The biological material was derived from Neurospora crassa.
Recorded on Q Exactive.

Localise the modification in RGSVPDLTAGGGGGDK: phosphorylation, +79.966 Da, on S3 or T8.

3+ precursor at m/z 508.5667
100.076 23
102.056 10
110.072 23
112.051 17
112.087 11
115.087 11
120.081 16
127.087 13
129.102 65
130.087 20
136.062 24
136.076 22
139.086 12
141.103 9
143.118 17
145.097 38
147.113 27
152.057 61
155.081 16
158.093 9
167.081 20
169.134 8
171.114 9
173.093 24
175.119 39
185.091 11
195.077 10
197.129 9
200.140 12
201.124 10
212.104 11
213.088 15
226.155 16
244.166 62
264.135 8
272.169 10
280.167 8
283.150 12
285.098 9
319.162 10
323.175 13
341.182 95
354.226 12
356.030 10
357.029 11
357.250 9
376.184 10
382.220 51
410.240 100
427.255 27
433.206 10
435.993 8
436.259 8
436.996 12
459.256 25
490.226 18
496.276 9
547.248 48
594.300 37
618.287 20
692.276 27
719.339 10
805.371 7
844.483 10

The modification is located at S3, i.e. RGS[Phospho]VPDLTAGGGGGDK. Agreement with b6 at 692.276, y9 at 719.339 and b7 at 805.371 is found for S3 but not for T8.

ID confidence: confident
Peak labels: 112.087: immonium R-NH3 | 129.102: y1-H2O | 130.087: y1-NH3 | 147.113: y1 | 283.150: b3-H3PO4 | 319.162: y3 | 376.184: y4 | 382.220: b4-H3PO4 | 433.206: y5 | 490.226: y6 | 547.248: y7 | 594.300: b6-H3PO4 | 618.287: y8 | 692.276: b6 | 719.339: y9 | 805.371: b7